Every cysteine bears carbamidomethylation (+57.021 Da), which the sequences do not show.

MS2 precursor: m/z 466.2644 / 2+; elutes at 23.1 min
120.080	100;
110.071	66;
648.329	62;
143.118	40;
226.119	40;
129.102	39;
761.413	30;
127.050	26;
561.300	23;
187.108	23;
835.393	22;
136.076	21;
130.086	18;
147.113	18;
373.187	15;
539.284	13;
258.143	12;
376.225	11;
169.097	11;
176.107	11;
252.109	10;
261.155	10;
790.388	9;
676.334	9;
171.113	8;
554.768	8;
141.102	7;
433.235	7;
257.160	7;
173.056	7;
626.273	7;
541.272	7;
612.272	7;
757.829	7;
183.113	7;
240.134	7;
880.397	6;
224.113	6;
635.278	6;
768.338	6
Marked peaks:
- y1, 147.113
- y2, 261.155
- y4, 433.235
- y6, 561.300
- y7, 648.329
- y8, 761.413
- b2, 171.113
- y1-H2O, 129.102
- y1-NH3, 130.086
- a2, 143.118
- LSG-H2O internal, 240.134
- LSG internal, 258.143
Peptide call: GILSGATANK [almost certain]
Modified residues: none
Molecular formula: C39H70N12O14
Mass error: +0.9 ppm
Share of listed intensity explained: 37%
Backbone bonds with an ion: 6 of 9
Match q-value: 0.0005
Measured neutral mass: 930.514 Da

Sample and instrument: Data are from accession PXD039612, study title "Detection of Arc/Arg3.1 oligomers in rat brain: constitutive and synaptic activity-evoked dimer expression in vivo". Taxonomy: Rattus norvegicus. The study asks whether Arc/Arg3.1 forms oligomers in mammalian brain, using in situ crosslinking, Arc immunoprecipitation and SDS-PAGE. Gel bands matching Arc monomer, dimer or oligomer sizes were excised and analysed by LC-MS/MS to confirm Arc in them. Dentate gyrus tissue after LTP induction in rats was compared with contralateral control tissue by immunoblotting. The protease here was trypsin. Fragmentation: HCD; instrument: Orbitrap Exploris 480.